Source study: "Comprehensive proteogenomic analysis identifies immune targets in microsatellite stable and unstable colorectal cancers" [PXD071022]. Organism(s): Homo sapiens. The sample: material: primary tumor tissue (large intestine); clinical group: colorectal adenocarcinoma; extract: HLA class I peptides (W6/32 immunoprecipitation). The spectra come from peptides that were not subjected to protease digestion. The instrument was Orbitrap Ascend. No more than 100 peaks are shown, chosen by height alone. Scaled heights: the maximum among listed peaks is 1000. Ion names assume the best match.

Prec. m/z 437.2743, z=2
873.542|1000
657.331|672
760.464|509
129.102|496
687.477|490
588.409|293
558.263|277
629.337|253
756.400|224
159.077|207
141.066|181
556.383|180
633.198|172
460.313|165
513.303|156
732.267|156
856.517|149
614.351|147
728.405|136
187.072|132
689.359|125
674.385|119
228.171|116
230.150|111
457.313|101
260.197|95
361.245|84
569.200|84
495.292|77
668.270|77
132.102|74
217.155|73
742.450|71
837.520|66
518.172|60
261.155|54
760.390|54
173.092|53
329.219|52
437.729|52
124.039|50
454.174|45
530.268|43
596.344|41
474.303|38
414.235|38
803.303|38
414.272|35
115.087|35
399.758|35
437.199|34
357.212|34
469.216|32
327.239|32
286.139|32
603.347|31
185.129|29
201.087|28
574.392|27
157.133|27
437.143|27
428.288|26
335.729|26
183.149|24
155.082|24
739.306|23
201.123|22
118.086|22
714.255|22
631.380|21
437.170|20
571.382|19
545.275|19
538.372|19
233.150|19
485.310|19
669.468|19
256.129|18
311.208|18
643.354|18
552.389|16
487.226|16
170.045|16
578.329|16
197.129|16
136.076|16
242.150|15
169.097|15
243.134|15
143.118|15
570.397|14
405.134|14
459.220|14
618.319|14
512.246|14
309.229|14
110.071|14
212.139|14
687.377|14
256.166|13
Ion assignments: y1 +L 132.102; y2 +K 260.197; y3 +T 361.245; y4 +V 460.313; y5 +K 588.409; y6 +V 687.477; b2 +GE 187.072; b3 +V 286.139; b4 +K 414.235; b5 +V 513.303; b6 +T 614.351; b7 +K 742.450; y5-H2O 570.397; y5-NH3 571.382; y6-H2O 669.468; y6-NH3(2+) 335.729; y7-H2O(2+) 399.758; b5-H2O 495.292; b6-H2O 596.344; a2 159.077; a5 485.310; prec 873.542; internal KVT-H2O 311.208; internal VKV 327.239; internal KVT 329.219; internal EVK 357.212; internal VKVT 428.288; internal KVTK 457.313
Matches:
#1 GEVKVTKL, firm, 99%
PTMs: none
Formula: C39H72N10O12
Monoisotopic mass: 872.5331 Da
Precursor mass error: +1.1 ppm
Backbone bonds with an ion: 6 of 7
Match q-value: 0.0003
Protein match: Protocadherin Fat 1 (FAT1, Q14517)
Order taken from the database: G1-E2